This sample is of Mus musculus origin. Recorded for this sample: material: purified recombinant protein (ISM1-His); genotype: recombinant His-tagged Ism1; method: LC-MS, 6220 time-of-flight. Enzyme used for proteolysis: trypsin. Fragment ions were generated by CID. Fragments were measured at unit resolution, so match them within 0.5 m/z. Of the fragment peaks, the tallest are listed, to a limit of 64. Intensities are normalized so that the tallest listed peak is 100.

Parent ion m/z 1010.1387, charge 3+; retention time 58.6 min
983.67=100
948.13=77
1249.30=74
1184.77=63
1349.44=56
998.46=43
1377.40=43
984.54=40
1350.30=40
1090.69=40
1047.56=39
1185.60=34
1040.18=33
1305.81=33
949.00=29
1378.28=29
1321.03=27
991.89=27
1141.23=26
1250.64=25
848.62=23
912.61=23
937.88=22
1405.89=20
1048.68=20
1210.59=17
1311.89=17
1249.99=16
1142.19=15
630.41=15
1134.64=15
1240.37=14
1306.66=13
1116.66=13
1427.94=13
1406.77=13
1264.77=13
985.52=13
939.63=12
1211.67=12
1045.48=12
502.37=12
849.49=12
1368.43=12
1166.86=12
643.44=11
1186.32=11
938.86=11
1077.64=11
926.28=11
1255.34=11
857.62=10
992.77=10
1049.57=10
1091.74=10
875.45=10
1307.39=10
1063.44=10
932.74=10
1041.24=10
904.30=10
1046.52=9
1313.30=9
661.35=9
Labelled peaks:
502.37	y4
630.41	y5
661.35	b6
848.62	y13^2
875.45	y7
912.61	y14^2
948.13	y15^2
983.67	y16^2
991.89	b17^2
1040.18	y17^2
1045.48	b10-18
1046.52	b10-18 13C
1047.56	y9
1048.68	y9 13C
1063.44	b10
1077.64	b19^2
1090.69	y18^2
1116.66	b11-18
1134.64	b11 or b20^2
1141.23	y19^2
1184.77	y20^2
1210.59	y10
1211.67	y10 13C
1249.30	y21^2
1305.81	y22^2
1321.03	b23^2
1349.44	y23^2
1377.40	b24^2
1405.89	y24^2
1427.94	b25^2
First choice: SMLSLESTTLAAQHC[+71.0371]C[+71.0371]YGDNMQLITR (good)
Protein: Isthmin-1 (Ism1, A2ATD1)
Taxon: Mus musculus
Precursor neutral mass: 3027.394 Da